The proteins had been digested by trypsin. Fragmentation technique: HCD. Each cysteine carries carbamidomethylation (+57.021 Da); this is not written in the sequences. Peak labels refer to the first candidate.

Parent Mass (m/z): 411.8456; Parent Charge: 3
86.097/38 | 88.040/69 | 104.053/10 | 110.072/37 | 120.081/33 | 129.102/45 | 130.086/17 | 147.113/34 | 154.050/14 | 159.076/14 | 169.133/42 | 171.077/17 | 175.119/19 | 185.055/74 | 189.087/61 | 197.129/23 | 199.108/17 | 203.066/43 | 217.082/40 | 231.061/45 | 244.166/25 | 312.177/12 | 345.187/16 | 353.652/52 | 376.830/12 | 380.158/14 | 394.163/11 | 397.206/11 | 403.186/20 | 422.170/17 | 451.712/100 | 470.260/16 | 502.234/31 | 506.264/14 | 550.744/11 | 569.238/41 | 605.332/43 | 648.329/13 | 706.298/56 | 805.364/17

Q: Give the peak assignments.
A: 147.113 y1 | 422.170 y3 | 569.238 y4 | 706.298 y5 | 353.652 y5^2 | 805.364 y6 | 403.186 y6^2 | 451.712 y7^2 | 502.234 y8^2 | 231.061 b2 | 129.102 y1-H2O | 130.086 y1-NH3 | 550.744 y9-H2O^2 | 88.040 a1 | 203.066 a2 | 169.133 PV-CO internal | 189.087 DT-CO internal | 197.129 PV internal | 199.108 TP internal | 217.082 DT internal | 110.072 imm. H | 120.081 imm. F

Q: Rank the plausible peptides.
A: DDTPVHFCDK
Posterior probability: 0.99